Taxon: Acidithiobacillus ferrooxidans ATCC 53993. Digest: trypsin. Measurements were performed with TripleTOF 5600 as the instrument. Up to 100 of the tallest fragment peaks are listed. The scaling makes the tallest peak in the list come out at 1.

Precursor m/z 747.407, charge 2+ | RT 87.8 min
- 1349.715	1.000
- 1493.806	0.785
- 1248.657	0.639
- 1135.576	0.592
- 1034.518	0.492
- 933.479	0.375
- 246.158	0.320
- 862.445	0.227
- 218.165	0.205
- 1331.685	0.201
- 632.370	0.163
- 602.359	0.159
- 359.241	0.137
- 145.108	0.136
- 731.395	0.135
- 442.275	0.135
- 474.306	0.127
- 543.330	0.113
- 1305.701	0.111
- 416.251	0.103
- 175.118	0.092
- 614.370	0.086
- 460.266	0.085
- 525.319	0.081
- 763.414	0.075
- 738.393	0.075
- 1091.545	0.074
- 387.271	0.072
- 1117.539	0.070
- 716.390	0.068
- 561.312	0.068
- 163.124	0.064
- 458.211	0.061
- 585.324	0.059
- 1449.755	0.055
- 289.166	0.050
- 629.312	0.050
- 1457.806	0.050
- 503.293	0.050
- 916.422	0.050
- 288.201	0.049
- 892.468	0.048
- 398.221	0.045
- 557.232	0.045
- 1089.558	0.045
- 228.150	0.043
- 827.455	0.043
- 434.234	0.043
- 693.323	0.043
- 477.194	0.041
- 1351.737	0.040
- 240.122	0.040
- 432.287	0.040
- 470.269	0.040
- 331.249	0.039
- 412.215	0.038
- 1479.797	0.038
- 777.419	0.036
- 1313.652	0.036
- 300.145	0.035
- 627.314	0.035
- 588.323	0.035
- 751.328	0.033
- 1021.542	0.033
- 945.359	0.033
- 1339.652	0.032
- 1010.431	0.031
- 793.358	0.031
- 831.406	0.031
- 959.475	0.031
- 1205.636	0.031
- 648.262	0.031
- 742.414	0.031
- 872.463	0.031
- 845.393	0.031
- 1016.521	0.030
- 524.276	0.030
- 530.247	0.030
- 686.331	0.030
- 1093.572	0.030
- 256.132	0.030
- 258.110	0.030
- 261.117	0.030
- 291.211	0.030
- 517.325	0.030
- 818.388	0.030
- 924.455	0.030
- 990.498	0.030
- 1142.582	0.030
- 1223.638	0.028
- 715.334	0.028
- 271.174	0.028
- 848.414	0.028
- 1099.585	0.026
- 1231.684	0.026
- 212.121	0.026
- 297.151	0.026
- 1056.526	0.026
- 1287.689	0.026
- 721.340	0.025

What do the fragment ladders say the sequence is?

The uncharged mass of the precursor at m/z 747.407 (2+) is 1492.799 Da.

y series, read from the C-terminus, starting from water plus a proton (19.018):
y1 175.118: +156.100 = R
y2 288.201: +113.083 = L/I
y3 387.271: +99.070 = V
y4 474.306: +87.035 = S
y5 602.359: +128.053 = Q
y6 731.395: +129.036 = E
y7 862.445: +131.050 = M
y8 933.479: +71.034 = A
y9 1034.518: +101.039 = T
y10 1135.576: +101.058 = T
y11 1248.657: +113.081 = L/I
Delta mass, final y ion to intact peptide (MH+): 245.15 = T with the terminal +144.10

b series, N-terminal end first, starting from the mass of a proton (1.007):
b1 246.158: +245.151 = T with the terminal +144.10
b2 359.241: +113.083 = L/I
b? 632.370: +273.129 = a gap, perhaps S + W
b? 763.414: +131.044 = M
b? 892.468: +129.054 = E

The match is [iTRAQ4plex]-TLTTAMEQSVIR (calculated mass 1492.804 Da). The steps do not tell L from I, so the letters chosen there are not shown by the ladders.

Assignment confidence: 99%
Labelled peaks: 175.118 = y1; 288.201 = y2; 387.271 = y3; 474.306 = y4; 602.359 = y5; 731.395 = y6; 862.445 = y7; 933.479 = y8; 1034.518 = y9; 1135.576 = y10; 1248.657 = y11; 246.158 = b1; 359.241 = b2; 632.370 = b5; 763.414 = b6; 892.468 = b7; 271.174 = y2-NH3; 585.324 = y5-NH3; 1016.521 = y9-H2O; 442.275 = b3-H2O; 543.330 = b4-H2O; 614.370 = b5-H2O; 218.165 = a1; 331.249 = a2; 432.287 = a3; 738.393 = parent-H2O^2; 1493.806 = parent; 258.110 = EQ internal; 145.108 = tag ion